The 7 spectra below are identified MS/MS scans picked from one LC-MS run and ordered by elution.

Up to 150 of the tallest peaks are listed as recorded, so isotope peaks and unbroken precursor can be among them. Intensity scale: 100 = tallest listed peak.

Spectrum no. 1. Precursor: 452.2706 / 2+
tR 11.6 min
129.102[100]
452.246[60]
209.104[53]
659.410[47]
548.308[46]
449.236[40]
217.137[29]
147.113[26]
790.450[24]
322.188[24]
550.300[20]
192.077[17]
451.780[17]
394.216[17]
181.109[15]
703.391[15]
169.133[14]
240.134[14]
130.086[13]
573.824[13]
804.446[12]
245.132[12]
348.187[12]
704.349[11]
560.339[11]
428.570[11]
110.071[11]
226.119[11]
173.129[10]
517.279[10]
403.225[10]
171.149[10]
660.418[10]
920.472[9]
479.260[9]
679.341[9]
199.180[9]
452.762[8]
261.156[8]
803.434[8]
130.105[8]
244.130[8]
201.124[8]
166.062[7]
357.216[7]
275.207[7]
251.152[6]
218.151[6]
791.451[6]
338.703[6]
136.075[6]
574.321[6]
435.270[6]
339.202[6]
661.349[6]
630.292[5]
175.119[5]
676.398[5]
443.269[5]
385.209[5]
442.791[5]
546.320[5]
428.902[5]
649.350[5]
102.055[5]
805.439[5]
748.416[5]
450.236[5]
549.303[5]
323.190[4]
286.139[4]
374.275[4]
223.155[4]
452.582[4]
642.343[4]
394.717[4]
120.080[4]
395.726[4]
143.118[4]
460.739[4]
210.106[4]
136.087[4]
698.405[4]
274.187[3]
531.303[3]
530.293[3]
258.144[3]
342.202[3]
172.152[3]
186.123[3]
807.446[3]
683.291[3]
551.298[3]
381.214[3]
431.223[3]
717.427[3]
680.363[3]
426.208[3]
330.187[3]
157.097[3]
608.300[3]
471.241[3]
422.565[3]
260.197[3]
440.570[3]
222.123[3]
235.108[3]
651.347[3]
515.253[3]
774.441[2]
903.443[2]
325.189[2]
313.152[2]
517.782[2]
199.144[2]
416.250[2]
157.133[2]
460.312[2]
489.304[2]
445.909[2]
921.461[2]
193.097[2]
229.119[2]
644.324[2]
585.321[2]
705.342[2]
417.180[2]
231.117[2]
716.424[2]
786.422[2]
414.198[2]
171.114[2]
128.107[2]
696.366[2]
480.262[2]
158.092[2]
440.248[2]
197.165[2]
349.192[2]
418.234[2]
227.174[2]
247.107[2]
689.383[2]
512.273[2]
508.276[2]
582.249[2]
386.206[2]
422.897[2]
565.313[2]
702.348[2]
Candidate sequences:
1) IMVADVKK	99%
Intensity explained: 26% | Bond coverage: 7 of 7 | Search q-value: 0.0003
What each peak is: 129.10 y(1)-H2O, 130.09 y(1)-NH3, 130.11 y(1)-H2O+i, 147.11 y(1), 217.14 a(2), 245.13 b(2), 275.21 y(2), 374.28 y(3), 395.73 y(7)^2, 443.27 p-H2O^2, 489.30 y(4), 560.34 y(5), 659.41 y(6), 660.42 y(6)+i, 790.45 y(7), 791.45 y(7)+i
Likely also present: AHLLDEKVTSNK (3+), giving 209.10 b(2), 261.16 y(2), 322.19 b(3), 348.19 y(3), 435.27 b(4), 449.24 y(4), 550.30 b(5), 676.40 y(6), 679.34 b(6), 805.44 y(7), 920.47 y(8)

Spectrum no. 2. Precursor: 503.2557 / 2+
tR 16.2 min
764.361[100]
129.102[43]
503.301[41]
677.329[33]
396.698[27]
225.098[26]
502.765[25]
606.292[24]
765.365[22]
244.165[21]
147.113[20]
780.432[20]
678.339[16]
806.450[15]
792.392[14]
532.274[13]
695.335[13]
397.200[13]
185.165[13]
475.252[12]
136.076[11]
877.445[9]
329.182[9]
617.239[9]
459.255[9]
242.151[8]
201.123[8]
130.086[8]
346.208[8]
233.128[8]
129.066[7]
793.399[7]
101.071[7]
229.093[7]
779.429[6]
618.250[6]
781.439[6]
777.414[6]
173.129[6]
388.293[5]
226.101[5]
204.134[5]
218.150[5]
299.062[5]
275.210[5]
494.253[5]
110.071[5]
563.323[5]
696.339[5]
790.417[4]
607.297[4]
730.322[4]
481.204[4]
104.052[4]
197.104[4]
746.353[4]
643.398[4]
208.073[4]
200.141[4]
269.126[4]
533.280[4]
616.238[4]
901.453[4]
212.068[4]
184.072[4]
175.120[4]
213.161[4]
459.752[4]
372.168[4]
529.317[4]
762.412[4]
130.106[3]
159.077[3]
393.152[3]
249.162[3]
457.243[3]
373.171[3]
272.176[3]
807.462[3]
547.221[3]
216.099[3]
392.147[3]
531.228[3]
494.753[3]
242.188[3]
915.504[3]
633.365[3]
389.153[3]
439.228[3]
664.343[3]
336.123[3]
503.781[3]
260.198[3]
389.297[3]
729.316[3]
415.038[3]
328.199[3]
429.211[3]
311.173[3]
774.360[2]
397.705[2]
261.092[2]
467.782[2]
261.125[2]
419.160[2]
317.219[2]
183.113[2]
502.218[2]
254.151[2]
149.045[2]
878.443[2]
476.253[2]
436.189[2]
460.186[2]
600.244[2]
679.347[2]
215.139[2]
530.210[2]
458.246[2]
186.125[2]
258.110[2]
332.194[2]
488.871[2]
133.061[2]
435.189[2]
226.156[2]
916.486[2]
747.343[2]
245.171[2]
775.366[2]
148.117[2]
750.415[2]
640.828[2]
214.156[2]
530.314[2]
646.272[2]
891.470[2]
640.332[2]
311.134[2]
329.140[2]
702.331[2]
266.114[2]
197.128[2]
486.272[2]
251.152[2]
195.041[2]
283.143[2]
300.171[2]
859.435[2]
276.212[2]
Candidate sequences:
1) GAISAMEQAK	99%
Intensity explained: 39% | Bond coverage: 8 of 9 | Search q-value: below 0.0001
What each peak is: 101.07 a(2), 104.05 immonium M, 129.07 b(2), 129.10 y(1)-H2O, 130.09 y(1)-NH3, 130.11 y(1)-H2O+i, 147.11 y(1), 148.12 y(1)+i, 200.14 y(2)-H2O, 201.12 y(2)-NH3, 214.16 a(3), 218.15 y(2), 242.15 b(3), 311.17 b(4)-H2O, 328.20 y(3)-H2O, 329.18 b(4), 346.21 y(3), 389.15 int(MEQ), 419.16 int(SAME), 439.23 y(8)^2, 457.24 y(4)-H2O, 458.25 y(4)-H2O+i, 460.19 int(AMEQ), 475.25 y(4), 476.25 y(4)+i, 494.25 p-H2O^2, 494.75 p-H2O^2+i, 606.29 y(5), 607.30 y(5)+i, 677.33 y(6), 746.35 y(7)-H2O, 764.36 y(7), 765.37 y(7)+i, 859.44 y(8)-H2O, 877.45 y(8), 878.44 y(8)+i

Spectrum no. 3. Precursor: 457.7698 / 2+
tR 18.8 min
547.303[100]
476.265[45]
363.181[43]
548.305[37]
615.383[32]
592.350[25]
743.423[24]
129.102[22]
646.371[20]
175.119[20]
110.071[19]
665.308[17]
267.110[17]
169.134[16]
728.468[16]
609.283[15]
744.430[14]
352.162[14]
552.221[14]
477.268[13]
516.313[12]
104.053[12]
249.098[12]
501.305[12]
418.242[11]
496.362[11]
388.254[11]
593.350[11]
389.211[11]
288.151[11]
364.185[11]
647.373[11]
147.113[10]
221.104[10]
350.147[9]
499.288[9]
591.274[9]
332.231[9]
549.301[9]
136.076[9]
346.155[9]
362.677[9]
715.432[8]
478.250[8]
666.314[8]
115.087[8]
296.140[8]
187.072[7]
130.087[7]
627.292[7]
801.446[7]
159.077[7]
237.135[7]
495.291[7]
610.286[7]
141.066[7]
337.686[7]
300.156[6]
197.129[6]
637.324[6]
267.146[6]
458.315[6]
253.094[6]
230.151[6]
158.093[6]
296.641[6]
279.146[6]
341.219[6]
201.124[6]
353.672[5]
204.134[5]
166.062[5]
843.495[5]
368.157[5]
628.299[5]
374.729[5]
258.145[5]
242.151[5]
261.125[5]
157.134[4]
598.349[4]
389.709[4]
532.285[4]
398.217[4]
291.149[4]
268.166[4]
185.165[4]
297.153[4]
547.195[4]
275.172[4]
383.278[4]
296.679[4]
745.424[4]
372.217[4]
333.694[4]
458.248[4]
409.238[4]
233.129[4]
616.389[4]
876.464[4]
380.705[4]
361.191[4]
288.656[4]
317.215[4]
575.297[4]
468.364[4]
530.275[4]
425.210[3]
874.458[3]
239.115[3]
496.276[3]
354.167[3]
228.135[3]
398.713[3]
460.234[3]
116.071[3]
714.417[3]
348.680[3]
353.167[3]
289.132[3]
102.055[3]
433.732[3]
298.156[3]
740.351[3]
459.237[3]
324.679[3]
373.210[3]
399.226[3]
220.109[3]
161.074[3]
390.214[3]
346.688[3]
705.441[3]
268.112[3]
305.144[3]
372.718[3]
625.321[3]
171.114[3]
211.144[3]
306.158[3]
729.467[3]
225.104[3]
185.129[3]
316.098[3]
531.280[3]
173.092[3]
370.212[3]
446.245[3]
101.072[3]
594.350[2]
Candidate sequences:
1) ISVNSPIGK	90%
Intensity explained: 7% | Bond coverage: 6 of 8 | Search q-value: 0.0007
What each peak is: 129.10 y(1)-H2O, 130.09 y(1)-NH3, 147.11 y(1), 201.12 b(2), 204.13 y(2), 242.15 y(5)-H2O^2, 317.22 y(3), 501.31 y(5), 714.42 y(7), 801.45 y(8)
Likely also present: EHTKMPVALGMR (3+), giving 175.12 y(1), 267.11 b(2), 306.16 y(2), 363.18 y(3), 368.16 b(3), 476.27 y(4), 547.30 y(5), 627.29 b(5), 646.37 y(6), 743.42 y(7), 874.46 y(8)

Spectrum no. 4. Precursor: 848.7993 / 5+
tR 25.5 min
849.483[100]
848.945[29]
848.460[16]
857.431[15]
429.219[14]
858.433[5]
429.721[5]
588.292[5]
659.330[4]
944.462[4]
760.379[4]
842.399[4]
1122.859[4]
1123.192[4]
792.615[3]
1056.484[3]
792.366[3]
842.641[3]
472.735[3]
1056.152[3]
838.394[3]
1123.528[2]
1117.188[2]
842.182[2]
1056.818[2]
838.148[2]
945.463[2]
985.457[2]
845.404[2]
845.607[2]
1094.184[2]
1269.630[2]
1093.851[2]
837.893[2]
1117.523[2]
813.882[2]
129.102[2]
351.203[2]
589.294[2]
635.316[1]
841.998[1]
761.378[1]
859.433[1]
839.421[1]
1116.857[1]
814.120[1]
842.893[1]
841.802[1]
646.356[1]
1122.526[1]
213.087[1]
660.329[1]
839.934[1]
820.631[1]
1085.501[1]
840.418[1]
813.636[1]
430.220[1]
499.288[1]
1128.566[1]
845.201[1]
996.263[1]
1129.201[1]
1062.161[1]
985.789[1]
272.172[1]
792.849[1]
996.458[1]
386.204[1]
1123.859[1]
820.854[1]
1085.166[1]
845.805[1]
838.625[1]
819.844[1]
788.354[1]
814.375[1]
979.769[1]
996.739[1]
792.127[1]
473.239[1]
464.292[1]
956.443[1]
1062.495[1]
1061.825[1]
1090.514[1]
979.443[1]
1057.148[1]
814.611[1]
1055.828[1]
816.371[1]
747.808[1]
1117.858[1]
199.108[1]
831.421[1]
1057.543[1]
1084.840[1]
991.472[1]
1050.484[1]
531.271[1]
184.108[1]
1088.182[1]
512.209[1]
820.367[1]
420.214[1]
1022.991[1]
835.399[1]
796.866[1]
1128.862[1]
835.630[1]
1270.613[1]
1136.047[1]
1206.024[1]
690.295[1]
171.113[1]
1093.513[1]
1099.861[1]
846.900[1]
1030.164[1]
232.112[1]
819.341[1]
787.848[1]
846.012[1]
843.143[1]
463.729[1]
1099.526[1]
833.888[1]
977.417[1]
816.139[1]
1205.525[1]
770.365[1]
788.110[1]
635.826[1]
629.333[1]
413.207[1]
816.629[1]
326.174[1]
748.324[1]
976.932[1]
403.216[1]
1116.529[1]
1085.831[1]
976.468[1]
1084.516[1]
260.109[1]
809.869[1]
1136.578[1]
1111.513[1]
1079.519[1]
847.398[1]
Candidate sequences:
1) QMGGHFGTHSLNEDGSWKNLTEQKNSSPDISPTAGQMPR	90%
Intensity explained: 27% | Bond coverage: 12 of 38 | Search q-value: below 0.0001
What each peak is: 171.11 int(PT-CO), 199.11 int(PT), 213.09 int(PD), 232.11 a(2), 260.11 b(2), 272.17 y(2), 326.17 int(PDI), 386.20 int(EQK), 403.22 y(3), 420.21 y(8)-H2O^2, 429.22 y(8)^2, 429.72 y(8)^2+i, 430.22 y(8)^2+2i, 463.73 y(9)-H2O^2, 472.74 y(9)^2, 473.24 y(9)^2+i, 512.21 b(10)-NH3^2, 531.27 y(4), 588.29 y(5), 589.29 y(5)+i, 635.32 y(12)^2, 659.33 y(6), 660.33 y(6)+i, 690.30 b(13)-NH3^2, 747.81 b(14)-NH3^2, 760.38 y(7), 761.38 y(7)+i, 770.37 y(15)-H2O^2, 819.34 b(16)-H2O^2, 819.84 b(16)-H2O^2+i, 839.42 y(8)-H2O, 840.42 y(8)-H2O+i, 845.20 p-H2O^5, 845.40 p-H2O^5+i, 845.61 p-H2O^5+2i, 845.81 p-H2O^5+3i, 857.43 y(8), 858.43 y(8)+i, 859.43 y(8)+2i, 944.46 y(9), 945.46 y(9)+i, 1057.54 y(10), 1136.05 y(21)^2, 1205.53 b(22)-NH3^2, 1206.02 b(22)-NH3^2+i, 1269.63 y(12)

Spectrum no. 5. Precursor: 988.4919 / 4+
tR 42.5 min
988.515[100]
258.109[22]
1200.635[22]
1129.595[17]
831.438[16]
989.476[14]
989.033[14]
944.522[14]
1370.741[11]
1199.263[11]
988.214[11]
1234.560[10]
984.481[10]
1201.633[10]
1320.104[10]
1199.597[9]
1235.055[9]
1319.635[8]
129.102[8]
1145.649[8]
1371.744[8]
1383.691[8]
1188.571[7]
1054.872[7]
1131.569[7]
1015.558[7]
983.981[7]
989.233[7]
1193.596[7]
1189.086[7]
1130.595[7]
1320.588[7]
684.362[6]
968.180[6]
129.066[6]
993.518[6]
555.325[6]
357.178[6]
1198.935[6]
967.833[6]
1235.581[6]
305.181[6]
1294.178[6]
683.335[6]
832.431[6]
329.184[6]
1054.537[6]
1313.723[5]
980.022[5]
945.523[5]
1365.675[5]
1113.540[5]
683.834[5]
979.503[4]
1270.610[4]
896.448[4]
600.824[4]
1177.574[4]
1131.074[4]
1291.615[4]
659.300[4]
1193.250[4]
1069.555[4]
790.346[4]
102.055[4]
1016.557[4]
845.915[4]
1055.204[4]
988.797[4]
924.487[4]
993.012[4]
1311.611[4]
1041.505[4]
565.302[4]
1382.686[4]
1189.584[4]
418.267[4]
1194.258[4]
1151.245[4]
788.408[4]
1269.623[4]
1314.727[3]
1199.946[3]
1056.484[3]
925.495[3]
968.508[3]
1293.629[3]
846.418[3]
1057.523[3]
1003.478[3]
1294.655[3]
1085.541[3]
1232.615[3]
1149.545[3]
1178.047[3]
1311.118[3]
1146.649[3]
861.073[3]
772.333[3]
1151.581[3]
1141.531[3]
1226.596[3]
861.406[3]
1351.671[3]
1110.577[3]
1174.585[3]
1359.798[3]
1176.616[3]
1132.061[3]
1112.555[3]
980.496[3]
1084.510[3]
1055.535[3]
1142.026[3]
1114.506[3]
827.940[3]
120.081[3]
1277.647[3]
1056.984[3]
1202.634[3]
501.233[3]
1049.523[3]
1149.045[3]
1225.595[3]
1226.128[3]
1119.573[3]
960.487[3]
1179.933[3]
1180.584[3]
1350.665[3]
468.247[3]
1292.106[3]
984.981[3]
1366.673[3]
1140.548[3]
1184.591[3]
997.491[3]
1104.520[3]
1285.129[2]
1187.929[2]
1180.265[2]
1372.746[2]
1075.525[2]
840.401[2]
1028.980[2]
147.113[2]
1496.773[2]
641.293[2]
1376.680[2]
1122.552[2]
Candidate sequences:
1) AGEVGSSAMPHKVNPIDFENSEGNLGIANAIFEHLSAK	99%
Intensity explained: 52% | Bond coverage: 28 of 37 | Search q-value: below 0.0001
What each peak is: 102.06 immonium E, 120.08 immonium F, 129.07 b(2), 129.10 y(1)-H2O, 147.11 y(1), 258.11 b(3), 305.18 y(3), 329.18 a(4), 357.18 b(4), 418.27 y(4), 501.23 b(6), 555.33 y(5), 565.30 y(10)^2, 600.82 y(11)^2, 641.29 b(8)-H2O, 659.30 b(8), 683.34 b(14)^2, 683.83 b(14)^2+i, 684.36 y(6), 772.33 b(9)-H2O, 788.41 b(16)^2, 790.35 b(9), 827.94 y(16)^2, 831.44 y(7), 845.92 b(17)^2, 846.42 b(17)^2+i, 861.07 b(25)^3, 861.41 b(25)^3+i, 944.52 y(8), 945.52 y(8)+i, 983.98 b(19)^2, 984.48 y(19)-NH3^2, 984.98 y(19)-NH3^2+i, 993.01 y(19)^2, 993.52 y(19)^2+i, 1015.56 y(9), 1016.56 y(9)+i, 1054.54 y(29)^3, 1054.87 y(29)^3+i, 1055.20 y(29)^3+2i, 1055.54 y(29)^3+3i, 1057.52 y(20)^2, 1075.53 b(21)-H2O^2, 1084.51 b(21)^2, 1112.56 y(10)-NH3, 1122.55 y(21)-NH3^2, 1129.60 y(10), 1130.60 y(10)+i, 1131.07 y(21)^2, 1131.57 y(21)^2+i, 1149.05 b(22)^2, 1149.55 b(22)^2+i, 1179.93 y(33)^3, 1180.27 y(33)^3+i, 1188.57 y(22)^2, 1198.94 y(34)^3, 1199.26 y(34)^3+i, 1199.60 y(34)^3+2i, 1200.64 y(11), 1201.63 y(11)+i, 1202.63 y(11)+2i, 1234.56 b(24)^2, 1235.06 b(24)^2+i, 1285.13 y(24)-NH3^2, 1293.63 y(24)^2, 1311.12 b(26)-NH3^2, 1311.61 b(26)-NH3^2+i, 1313.72 y(12), 1314.73 y(12)+i, 1319.64 b(26)^2, 1350.67 y(25)^2, 1365.68 b(14), 1366.67 b(14)+i, 1370.74 y(13), 1371.74 y(13)+i, 1372.75 y(13)+2i

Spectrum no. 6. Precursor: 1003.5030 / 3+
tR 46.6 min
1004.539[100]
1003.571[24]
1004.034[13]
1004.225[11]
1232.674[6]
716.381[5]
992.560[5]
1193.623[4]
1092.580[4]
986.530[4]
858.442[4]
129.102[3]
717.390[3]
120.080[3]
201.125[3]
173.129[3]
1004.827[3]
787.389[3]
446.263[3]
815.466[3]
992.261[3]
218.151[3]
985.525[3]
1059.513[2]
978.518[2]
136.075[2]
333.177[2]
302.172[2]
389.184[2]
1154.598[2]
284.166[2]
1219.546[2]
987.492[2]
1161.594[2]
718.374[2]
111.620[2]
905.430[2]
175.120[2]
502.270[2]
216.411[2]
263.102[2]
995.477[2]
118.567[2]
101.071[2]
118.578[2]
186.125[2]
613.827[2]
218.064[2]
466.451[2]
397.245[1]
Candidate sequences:
1) TVTLGAEMLEADNQTQLTNYVNGVIDAK	90%
Intensity explained: 15% | Bond coverage: 9 of 27 | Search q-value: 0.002
What each peak is: 101.07 immonium Q, 129.10 y(1)-H2O, 136.08 immonium Y, 173.13 a(2), 201.13 b(2), 218.15 y(2), 284.17 b(3)-H2O, 302.17 b(3), 333.18 y(3), 397.25 b(4)-H2O, 446.26 y(4), 815.47 y(8), 978.52 y(9), 1092.58 y(10), 1193.62 y(11)

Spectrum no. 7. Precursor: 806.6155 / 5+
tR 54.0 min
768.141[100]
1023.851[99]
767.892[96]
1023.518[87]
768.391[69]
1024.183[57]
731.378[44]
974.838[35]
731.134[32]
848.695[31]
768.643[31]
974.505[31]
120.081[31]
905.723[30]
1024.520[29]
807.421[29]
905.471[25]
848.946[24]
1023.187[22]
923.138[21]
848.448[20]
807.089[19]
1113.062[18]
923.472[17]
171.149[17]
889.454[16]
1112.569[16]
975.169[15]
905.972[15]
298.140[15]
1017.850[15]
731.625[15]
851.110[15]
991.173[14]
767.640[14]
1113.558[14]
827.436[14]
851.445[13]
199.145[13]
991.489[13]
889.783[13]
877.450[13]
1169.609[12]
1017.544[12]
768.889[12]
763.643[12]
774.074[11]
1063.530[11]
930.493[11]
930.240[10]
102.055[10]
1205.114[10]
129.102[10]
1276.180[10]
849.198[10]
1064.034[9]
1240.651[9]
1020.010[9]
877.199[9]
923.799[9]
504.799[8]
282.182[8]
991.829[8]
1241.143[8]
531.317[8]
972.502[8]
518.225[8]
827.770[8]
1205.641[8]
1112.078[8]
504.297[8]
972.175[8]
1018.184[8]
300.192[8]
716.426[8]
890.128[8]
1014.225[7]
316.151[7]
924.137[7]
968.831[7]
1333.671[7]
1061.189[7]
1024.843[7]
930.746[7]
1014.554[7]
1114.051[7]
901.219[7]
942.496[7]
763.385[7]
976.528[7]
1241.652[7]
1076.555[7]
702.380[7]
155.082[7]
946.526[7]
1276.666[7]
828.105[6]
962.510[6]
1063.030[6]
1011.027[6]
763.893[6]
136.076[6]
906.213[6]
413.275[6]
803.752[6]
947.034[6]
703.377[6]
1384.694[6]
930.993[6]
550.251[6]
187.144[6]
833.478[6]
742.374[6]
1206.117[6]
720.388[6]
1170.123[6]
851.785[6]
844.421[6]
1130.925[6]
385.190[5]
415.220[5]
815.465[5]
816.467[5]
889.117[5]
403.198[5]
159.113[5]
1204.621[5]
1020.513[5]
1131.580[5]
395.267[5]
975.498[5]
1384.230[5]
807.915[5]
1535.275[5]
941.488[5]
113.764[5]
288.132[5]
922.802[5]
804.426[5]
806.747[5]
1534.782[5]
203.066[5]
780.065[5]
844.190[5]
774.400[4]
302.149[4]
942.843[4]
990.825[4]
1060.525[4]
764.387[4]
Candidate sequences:
1) VVTIYSGLEPGFTDAAAIVDEIQKEMEDYKGKPSTVK	90%
Intensity explained: 17% | Bond coverage: 16 of 36 | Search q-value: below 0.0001
What each peak is: 102.06 immonium E, 120.08 immonium F, 129.10 y(1)-H2O, 136.08 immonium Y, 171.15 a(2), 199.15 b(2), 282.18 y(8)^3, 300.19 b(3), 395.27 b(4)-H2O, 413.28 b(4), 504.30 y(9)^2, 504.80 y(9)^2+i, 531.32 y(5), 702.38 b(7)-H2O, 703.38 b(7)-H2O+i, 716.43 y(7), 720.39 b(7), 815.47 b(8)-H2O, 816.47 b(8)-H2O+i, 833.48 b(8), 889.12 y(24)^3, 889.45 y(24)^3+i, 889.78 y(24)^3+2i, 922.80 y(25)^3, 962.51 b(9), 990.83 y(27)^3, 1023.19 y(28)^3, 1063.03 y(18)^2, 1063.53 y(18)^2+i, 1064.03 y(18)^2+2i, 1112.57 y(19)^2, 1113.06 y(19)^2+i, 1113.56 y(19)^2+2i, 1114.05 y(19)^2+3i, 1204.62 y(21)^2, 1205.11 y(21)^2+i

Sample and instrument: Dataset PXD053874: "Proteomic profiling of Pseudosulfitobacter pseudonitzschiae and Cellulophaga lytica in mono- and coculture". Species in the dataset: Cellulophaga lytica and Pseudosulfitobacter pseudonitzschiae. Experimental condition: material: cells from agar colonies; medium: RMAR agar (1.2% agar). The sample was digested using trypsin. Fragment spectra were generated by HCD and measured on Orbitrap Exploris 480.